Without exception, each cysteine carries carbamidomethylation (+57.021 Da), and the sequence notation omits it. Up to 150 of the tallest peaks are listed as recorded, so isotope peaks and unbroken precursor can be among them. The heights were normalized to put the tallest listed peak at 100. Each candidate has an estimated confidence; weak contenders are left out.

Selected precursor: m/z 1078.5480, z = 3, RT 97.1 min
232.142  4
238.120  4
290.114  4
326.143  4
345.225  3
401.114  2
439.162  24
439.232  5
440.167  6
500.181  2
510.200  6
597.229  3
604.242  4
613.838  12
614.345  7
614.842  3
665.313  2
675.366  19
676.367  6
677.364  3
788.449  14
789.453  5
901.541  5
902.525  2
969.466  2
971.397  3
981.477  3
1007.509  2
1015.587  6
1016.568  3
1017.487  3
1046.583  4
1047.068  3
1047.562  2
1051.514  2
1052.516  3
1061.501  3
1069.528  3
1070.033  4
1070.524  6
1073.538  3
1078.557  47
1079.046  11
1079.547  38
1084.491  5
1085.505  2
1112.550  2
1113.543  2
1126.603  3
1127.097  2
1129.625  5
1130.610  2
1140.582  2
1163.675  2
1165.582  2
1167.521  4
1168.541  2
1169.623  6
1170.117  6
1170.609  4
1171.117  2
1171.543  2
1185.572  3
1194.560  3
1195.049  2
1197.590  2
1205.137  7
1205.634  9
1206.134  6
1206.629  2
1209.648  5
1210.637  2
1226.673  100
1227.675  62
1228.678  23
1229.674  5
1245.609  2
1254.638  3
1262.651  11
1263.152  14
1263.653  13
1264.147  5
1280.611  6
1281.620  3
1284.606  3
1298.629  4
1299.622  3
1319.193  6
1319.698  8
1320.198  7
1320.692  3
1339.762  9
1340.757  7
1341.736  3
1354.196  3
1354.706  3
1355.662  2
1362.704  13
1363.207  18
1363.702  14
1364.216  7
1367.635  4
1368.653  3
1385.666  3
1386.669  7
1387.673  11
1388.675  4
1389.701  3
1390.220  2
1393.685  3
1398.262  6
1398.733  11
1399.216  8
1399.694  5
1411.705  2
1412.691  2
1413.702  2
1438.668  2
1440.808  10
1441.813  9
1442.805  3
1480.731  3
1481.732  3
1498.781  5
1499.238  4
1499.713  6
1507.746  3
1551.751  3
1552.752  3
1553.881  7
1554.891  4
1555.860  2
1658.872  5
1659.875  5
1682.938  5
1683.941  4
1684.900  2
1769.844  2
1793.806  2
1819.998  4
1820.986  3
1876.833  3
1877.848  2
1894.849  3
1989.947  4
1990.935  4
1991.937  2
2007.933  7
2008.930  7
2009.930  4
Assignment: GYW[Dioxidation]ASLDASTQTTHELTIPNNLIGCIIGR 85% / another sequence or form 15%
Modified residues: dioxidation on W3; Molecular formula: C140H221N39O47S; Calculated monoisotopic mass: 3232.5823 Da; Intensity explained: 62%; Bonds covered: 19 of 28; Organism: Homo sapiens; Observed mass: 3232.622 Da; Stretches of unproven order: G1-W3, S9-T13, G24-I26, G28-R29
Marked peaks:
y11	1226.67
y11 13C	1227.68
b3	439.16
y11 13C2	1228.68
y6	675.37
y25^2 13C	1363.21
y7	788.45
y25^2 13C2	1363.70
y23^2 13C	1263.15
y25^2	1362.70
y23^2 13C2	1263.65
y11^2	613.84
y23^2	1262.65
y13	1440.81
y22^2 13C	1205.63
y12	1339.76
y13 13C	1441.81
y24^2 13C	1319.70
b18	2007.93
y22^2	1205.14
y24^2 13C2	1320.20
y11^2 13C	614.35
y14	1553.88
b18 13C	2008.93
y12 13C	1340.76
y6 13C	676.37
y24^2	1319.19
y9	1015.59
y21^2	1169.62
y21^2 13C	1170.12
y22^2 13C2	1206.13
b3 13C	440.17
b4	510.20
y7 13C	789.45
internal IPNN	439.23
y10	1129.63
y11 13C3	1229.67
y15	1682.94
y11-17	1209.65
y8	901.54
y23^2 13C3	1264.15
b18-18	1989.95
y14 13C	1554.89
b18 13C2	2009.93
b18-18 13C	1990.94
y2	232.14
y15 13C	1683.94
y21^2 13C2	1170.61
y16	1820.00
internal W[Dioxidation]A	290.11
y13 13C2	1442.81
y24^2 13C3	1320.69
y25-17^2	1354.20
y26-17^2	1389.70
y16 13C	1820.99
y25-17^2 13C	1354.71
y11^2 13C2	614.84
b5	597.23
y6 13C2	677.36
b17-18	1876.83
y3	345.23
b17	1894.85
b17-18 13C	1877.85
y22^2 13C3	1206.63
b18-18 13C2	1991.94
b16	1793.81
y21^2 13C3	1171.12

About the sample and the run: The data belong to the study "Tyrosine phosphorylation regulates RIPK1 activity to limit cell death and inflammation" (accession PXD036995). Sample species: Homo sapiens. The sample: strain: HEK293T; material: cells; genotype: overexpression of Flag-tagged human RIPK1; treatment: anti-Flag pull-down of Flag-RIPK1; extract: anti-Flag immunoprecipitate, in-gel tryptic digest. Proteolytic enzyme: trypsin. Instrument: Orbitrap Fusion (fragmentation by HCD).